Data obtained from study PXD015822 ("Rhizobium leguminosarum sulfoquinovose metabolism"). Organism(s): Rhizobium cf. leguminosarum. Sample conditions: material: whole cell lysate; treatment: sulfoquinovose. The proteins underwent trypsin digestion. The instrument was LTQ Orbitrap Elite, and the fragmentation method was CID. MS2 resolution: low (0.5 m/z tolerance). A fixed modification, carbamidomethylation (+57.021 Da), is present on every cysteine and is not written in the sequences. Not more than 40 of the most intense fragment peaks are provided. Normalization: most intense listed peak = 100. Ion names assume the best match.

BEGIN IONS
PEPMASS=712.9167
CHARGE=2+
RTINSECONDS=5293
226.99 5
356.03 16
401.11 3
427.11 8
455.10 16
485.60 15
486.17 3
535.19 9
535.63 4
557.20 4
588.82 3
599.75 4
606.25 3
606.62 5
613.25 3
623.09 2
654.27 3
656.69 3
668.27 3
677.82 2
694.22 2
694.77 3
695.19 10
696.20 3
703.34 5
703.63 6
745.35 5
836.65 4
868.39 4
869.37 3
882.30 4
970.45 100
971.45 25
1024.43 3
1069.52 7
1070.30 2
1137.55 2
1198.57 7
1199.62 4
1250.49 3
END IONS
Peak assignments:
y3 +ILR	401.11
y5 +GV	557.20
y7 +GM	745.35
y9 +PQ	970.45
y9++	485.60
y10 +V	1069.52
y11 +E	1198.57
y11++	599.75
b2 +LL	226.99
b3 +E	356.03
b4 +V	455.10
b8	868.39
b10 +GV	1024.43
b11 +I	1137.55
b12 +L	1250.49
a4	427.11
y10++ or b5-NH3	535.19
y9 isotope	971.45
y11 isotope	1199.62
Leading candidate: LLEVPQGMGVILR, probability 99%
PTMs: none | Calculated mass: 1423.8221 Da | Precursor error: -2.3 ppm | Bond coverage: 8 of 12 | Measured neutral mass: 1423.819 Da | Order taken from the database: P5-Q6, G7-M8, G9-V10